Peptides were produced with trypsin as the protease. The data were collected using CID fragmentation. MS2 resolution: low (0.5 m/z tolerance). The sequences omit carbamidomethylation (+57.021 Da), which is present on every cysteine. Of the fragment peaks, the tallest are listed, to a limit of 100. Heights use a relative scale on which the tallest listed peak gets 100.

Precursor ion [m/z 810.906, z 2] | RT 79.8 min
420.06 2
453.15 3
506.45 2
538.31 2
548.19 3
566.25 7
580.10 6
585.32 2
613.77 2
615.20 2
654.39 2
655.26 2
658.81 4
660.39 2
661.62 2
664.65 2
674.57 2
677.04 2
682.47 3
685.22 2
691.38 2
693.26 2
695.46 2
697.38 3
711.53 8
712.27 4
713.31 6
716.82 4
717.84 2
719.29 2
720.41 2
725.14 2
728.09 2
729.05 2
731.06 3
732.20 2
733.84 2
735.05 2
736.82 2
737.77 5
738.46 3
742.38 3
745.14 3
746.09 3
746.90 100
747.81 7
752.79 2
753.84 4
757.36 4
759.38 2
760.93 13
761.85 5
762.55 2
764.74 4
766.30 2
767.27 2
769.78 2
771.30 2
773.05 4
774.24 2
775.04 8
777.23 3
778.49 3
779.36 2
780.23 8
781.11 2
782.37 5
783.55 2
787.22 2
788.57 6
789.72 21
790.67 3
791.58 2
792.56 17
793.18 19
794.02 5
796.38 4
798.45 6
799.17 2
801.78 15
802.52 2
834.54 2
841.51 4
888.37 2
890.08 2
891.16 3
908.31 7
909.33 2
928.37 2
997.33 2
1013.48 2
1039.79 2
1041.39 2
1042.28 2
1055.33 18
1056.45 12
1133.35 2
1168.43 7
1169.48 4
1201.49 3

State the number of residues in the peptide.
Residue count: 16.

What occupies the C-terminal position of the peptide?
Lysine (K)

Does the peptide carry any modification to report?
No, there is none to report.

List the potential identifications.
GAPGGLIFQSICGSEK (prob. 0.99)

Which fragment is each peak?
420.06	y4
453.15	b6
548.19	b7-H2O
566.25	b7
580.10	y5
693.26	y6
713.31	b8
746.90	y14++
780.23	y7
781.11	y7 isotope
801.78	precursor-H2O++
908.31	y8
909.33	y8 isotope
928.37	b10
1041.39	b11
1042.28	b11 isotope
1055.33	y9
1056.45	y9 isotope
1168.43	y10
1169.48	y10 isotope
1201.49	b12

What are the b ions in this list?
b6, b7, b8, b10, b11 and b12.